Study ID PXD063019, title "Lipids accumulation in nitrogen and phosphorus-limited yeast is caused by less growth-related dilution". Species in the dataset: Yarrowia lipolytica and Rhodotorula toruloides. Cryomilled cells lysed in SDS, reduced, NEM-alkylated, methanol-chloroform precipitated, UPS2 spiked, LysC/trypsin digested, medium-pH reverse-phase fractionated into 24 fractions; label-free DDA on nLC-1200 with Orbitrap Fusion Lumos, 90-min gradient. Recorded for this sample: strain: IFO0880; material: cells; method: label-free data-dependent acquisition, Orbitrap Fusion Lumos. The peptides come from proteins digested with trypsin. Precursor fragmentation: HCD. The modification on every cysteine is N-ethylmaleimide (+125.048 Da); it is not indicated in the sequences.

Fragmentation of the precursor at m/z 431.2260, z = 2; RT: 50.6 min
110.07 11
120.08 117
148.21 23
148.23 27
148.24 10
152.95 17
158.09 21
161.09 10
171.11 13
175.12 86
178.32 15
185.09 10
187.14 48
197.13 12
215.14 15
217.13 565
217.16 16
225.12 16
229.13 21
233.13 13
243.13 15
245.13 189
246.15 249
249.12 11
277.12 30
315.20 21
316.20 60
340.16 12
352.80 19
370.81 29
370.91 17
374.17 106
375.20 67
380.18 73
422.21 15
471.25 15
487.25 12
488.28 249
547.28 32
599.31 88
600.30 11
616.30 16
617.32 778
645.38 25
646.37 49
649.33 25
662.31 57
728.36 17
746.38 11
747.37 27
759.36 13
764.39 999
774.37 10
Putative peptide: PFELEAR [99%]
PTMs: none; Precursor error: -2.1 ppm; Cleavages seen: 6 of 6; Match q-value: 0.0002; Neutral mass: 860.437 Da; Specificity: one end was not made by the enzyme
Assignments: imm F at 120.08 | y1-NH3 at 158.09 | y1 at 175.12 | EL-CO internal at 215.14 | a2 at 217.13 | EL-H2O internal at 225.12 | y2-NH3 at 229.13 | EL internal at 243.13 | b2 at 245.13 | y2 at 246.15 | FE-CO internal at 249.12 | FE internal at 277.12 | b3 at 374.17 | y3 at 375.20 | y4-NH3 at 471.25 | b4 at 487.25 | y4 at 488.28 | y5-H2O at 599.31 | y5-NH3 at 600.30 | b5 at 616.30 | y5 at 617.32 | y6-H2O at 746.38 | y6-NH3 at 747.37 | y6 at 764.39